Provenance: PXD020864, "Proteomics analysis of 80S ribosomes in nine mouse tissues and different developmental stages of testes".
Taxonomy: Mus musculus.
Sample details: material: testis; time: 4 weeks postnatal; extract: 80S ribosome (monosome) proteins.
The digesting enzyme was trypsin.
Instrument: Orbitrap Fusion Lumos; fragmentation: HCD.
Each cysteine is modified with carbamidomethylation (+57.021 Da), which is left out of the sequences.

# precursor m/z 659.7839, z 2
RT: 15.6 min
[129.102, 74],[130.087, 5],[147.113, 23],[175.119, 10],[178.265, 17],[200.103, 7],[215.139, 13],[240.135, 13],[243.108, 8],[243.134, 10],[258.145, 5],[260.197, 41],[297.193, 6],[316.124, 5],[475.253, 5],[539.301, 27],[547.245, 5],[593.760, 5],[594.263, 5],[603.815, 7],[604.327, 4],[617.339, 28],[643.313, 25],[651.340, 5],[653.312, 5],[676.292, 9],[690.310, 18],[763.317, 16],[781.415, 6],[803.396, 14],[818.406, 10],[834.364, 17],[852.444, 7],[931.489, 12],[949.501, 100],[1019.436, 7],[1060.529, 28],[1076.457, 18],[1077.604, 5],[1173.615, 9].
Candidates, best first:
- (carb)-AQGGQASEEGADR (0.40)
Precursor neutral mass: 1317.553 Da
Identified fragments: 175.119 (y1) | 243.108 (b2) | 547.245 (y5) | 593.760 (y12-H2O²⁺) | 594.263 (y12-H2O²⁺ 13C) | 676.292 (y6) | 763.317 (y7) | 834.364 (y8) | 1019.436 (y10) | 1076.457 (y11)